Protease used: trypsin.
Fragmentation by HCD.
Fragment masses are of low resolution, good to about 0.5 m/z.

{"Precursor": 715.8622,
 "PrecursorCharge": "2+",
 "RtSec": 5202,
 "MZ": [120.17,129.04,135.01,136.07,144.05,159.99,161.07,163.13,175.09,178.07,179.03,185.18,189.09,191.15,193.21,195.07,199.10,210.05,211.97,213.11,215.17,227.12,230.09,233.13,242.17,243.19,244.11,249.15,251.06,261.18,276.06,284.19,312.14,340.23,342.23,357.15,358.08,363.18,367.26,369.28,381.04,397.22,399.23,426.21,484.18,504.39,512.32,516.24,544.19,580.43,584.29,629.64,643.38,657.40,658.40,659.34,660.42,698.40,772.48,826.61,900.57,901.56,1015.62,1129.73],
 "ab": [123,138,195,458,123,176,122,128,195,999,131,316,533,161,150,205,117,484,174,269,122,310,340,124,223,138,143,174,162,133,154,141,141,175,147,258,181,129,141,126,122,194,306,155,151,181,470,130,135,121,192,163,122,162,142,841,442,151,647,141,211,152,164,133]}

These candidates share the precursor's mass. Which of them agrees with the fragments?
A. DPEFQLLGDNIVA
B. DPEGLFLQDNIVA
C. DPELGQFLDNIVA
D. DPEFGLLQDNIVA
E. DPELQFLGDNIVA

Answer: B
Ion types: b and y; matched: 6 for A, 10 for B, 7 for C, 8 for D and 6 for E.

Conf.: high, 99%
Interpreted peaks:
- 120.17: immonium F
- 185.18: a2
- 189.09: y2
- 195.07: b2-H2O
- 213.11: b2
- 284.19: y3-H2O
- 342.23: b3
- 399.23: b4
- 512.32: b5
- 659.34: y6
- 660.42: y6 M+1
- 772.48: y7
- 900.57: b8
- 1015.62: b9 or y9-NH3